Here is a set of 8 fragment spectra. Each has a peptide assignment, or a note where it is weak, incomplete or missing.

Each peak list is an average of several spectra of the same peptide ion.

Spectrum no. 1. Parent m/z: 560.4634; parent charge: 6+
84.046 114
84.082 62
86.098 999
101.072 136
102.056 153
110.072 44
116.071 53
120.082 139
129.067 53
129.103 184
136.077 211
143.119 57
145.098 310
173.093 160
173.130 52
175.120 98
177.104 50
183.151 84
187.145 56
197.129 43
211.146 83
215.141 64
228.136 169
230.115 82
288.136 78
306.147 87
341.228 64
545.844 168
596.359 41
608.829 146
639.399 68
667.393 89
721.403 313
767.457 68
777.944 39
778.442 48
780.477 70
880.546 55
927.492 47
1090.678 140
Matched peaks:
mz,ion
175.12,y1+
608.83,y10++
721.40,y12++
777.94,y13++
927.49,b9+
101.07,GA-CO internal
129.07,GA internal
183.15,LP-CO internal
211.15,LP internal
84.05,imm(E-H2O)
84.08,imm(K-NH3)
86.10,imm(L/I)
102.06,imm(E)
120.08,imm(F)
136.08,imm(Y)
778.44,y13++ iso1
Candidate: GSELDRVLGLELGADDYLPKPFNDRELVAR, tentative

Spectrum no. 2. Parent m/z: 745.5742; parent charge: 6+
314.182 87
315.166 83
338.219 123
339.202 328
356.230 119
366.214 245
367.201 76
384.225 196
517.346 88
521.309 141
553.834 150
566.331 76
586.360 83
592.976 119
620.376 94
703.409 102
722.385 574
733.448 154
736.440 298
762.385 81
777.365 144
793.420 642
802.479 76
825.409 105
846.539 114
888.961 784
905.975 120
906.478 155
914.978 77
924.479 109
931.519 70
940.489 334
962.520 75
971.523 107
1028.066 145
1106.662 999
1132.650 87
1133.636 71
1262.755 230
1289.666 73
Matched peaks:
mz,ion
517.35,y4+
703.41,y6+
802.48,y7+
931.52,y8+
1289.67,y11+
762.39,y13++
888.96,y16++
592.98,y16+++
314.18,b3+
825.41,b8+
924.48,b9+
914.98,b19++
971.52,b20++
1028.07,b21++
905.98,b19-H2O++
962.52,b20-H2O++
315.17,SQV internal
906.48,b19-H2O++ iso1
Candidate: GKQPGEVEVPVIGGHSGVTILPLLSQVPGVSFTEQEVADLTKR, good
Bonds covered: 13 of 42 | Organism: Escherichia coli

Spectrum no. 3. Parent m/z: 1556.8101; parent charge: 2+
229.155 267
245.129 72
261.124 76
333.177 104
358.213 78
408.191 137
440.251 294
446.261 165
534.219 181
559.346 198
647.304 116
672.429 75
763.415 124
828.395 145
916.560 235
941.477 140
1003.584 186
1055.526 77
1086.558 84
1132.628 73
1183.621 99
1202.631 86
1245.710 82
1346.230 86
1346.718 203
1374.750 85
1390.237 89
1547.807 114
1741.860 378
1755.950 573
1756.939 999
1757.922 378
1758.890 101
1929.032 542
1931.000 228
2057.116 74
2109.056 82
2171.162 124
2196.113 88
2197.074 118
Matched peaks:
mz,ion
333.18,y3+
446.26,y4+
559.35,y5+
672.43,y6+
916.56,y8+
1003.58,y9+
1132.63,y10+
1245.71,y11+
1374.75,y12+
1929.03,y18+
2057.12,y19+
1346.72,y24++
1390.24,y25++
828.40,b7+
941.48,b8+
1055.53,b19++
2197.07,b20+
1547.81,prec-H2O++
358.21,PFI internal
408.19,PYF internal
Candidate: GYLSPYFIN[Deamidated]KPETGAVELESPFILLADK, firm
Bonds covered: 15 of 27 | Organism: Escherichia coli

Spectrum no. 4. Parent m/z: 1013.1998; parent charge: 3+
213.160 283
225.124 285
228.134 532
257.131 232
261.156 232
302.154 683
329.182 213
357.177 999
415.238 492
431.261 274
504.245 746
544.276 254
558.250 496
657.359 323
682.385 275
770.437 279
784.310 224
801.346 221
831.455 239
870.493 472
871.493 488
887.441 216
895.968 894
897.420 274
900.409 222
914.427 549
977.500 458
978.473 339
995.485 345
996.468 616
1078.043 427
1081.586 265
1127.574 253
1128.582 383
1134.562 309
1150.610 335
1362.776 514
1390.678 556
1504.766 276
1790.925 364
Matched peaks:
mz,ion
261.16,y2+
431.26,y4+
831.46,y8+
1081.59,y10+
1362.78,y13+
1790.93,y17+
895.97,y17++
977.50,y18++
1078.04,y20++
1134.56,y21++
302.15,b3+
415.24,b4+
657.36,b6+
770.44,b7+
887.44,y17-NH3++
Candidate: GLMLIEILSNYPNGC[Carbamidomethyl]PLAHLSELAGLNK, good
Bonds covered: 12 of 27 | Organism: Escherichia coli

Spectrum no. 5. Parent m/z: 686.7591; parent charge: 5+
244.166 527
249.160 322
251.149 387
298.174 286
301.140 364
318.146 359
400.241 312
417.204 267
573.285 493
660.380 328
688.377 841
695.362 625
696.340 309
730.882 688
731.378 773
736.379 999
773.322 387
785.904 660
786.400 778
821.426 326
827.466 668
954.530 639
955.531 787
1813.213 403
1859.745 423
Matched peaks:
mz,ion
736.38,y13++
785.90,y14++
821.43,y15++
251.15,b2+
695.36,b12++
730.88,b13++
298.17,SLP internal
731.38,b13++ iso1
786.40,y14++ iso1
Candidate: HIEYSLPHVAELALGGTAVGTGLNTHPEYARR, tentative

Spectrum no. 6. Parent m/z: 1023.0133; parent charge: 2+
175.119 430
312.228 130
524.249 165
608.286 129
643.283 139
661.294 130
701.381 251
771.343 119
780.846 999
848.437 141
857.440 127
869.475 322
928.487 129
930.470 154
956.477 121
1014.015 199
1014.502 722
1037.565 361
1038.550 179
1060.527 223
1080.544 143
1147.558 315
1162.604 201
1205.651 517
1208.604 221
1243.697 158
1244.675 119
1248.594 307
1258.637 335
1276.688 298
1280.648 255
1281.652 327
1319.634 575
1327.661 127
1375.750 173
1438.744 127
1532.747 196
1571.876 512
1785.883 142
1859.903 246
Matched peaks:
mz,ion
175.12,y1+
1060.53,y10+
1147.56,y11+
1248.59,y12+
1319.63,y13+
1532.75,y16+
1859.90,y20+
930.47,y20++
1014.02,prec-H2O++
1014.50,prec-NH3++
Candidate: GKAANAGGVATSGLEMAQNAAR, good
Bonds covered: 7 of 21 | Organism: Escherichia coli

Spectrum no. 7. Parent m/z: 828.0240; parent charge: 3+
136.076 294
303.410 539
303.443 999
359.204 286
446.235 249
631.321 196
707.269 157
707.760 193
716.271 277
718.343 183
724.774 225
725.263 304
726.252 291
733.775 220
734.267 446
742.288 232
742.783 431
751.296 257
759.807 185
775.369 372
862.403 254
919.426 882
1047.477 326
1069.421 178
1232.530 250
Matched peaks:
mz,ion
359.20,y3+
446.24,y4+
631.32,y6+
718.34,y7+
775.37,y8+
862.40,y9+
919.43,y10+
1047.48,y11+
1069.42,b12-H2O+
136.08,imm(Y)
Candidate: GQHGSGSSQSSSYGQQGSGSGQSPSR, good
Bonds covered: 8 of 25

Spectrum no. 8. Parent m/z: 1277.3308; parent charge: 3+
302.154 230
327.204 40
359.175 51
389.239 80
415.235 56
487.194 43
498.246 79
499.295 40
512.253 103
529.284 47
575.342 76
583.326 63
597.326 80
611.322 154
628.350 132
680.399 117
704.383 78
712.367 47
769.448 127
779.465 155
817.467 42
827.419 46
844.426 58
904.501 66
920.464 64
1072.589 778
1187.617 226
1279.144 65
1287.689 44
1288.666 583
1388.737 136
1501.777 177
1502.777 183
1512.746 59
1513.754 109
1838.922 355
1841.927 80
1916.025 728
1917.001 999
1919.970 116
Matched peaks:
mz,ion
302.15,b3+
415.24,b4+
529.28,b5+
628.35,b6+
844.43,b8+
512.25,b5-NH3+
611.32,b6-NH3+
712.37,b7-NH3+
327.20,LNV internal
359.18,MLN internal
Candidate: GLMLNVTDPASIESVLEKIRAEFGEVDILVN[Deamidated]N[Deamidated]AGIT, tentative

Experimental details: Sample source (organism): Escherichia coli. These are HCD spectra.